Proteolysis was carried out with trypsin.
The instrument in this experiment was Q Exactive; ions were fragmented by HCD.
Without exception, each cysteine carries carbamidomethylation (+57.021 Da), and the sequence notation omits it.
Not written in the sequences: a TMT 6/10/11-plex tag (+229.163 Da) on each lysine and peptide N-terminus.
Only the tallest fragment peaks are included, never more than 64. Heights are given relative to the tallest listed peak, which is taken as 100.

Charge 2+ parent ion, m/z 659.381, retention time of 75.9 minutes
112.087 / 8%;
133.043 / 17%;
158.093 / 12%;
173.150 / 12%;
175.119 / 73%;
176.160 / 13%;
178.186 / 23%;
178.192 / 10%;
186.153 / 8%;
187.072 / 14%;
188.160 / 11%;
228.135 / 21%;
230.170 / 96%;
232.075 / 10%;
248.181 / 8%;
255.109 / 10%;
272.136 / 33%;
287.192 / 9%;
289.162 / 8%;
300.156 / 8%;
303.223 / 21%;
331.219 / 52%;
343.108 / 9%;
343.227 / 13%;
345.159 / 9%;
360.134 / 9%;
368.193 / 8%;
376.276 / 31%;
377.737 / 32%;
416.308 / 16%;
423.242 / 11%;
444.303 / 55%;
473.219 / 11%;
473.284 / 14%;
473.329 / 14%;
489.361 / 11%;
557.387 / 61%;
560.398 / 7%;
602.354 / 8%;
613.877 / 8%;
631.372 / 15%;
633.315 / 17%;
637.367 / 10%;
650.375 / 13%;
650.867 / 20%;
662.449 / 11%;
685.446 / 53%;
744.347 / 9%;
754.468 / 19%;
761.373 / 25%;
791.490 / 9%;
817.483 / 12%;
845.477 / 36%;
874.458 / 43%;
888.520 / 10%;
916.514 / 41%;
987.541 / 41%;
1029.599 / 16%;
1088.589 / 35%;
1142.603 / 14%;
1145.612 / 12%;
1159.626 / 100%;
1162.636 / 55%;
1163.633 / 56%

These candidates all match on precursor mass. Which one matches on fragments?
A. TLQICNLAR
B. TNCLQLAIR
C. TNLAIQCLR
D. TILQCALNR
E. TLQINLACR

Choose D, TILQCALNR. b and y ions with a match: 9 for A, 3 for B, 3 for C, 14 for D and 7 for E.

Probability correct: 99%
Peak annotations:
y1 +R	175.12
y2 +N	289.16
y4 +AL	473.28
y5 +C	633.32
y6 +Q	761.37
y7 +L	874.46
y8 +I	987.54
b1 +T	331.22
b2 +I	444.30
b3 +L	557.39
b4 +Q	685.45
b5 +C	845.48
b6 +A	916.51
b7 +L	1029.60
y1-17	158.09
y2-17	272.14
y6-17	744.35
a1	303.22
a2	416.31
a5	817.48
a6	888.52
precursor-18^2+	650.38
precursor-17^2+	650.87
internal-LN	228.14
internal-CA	232.08
internal-CAL	345.16
internal-QCA	360.13
internal-LQCA	473.22
imm R-17	112.09
imm C(cam)	133.04
intact tag	230.17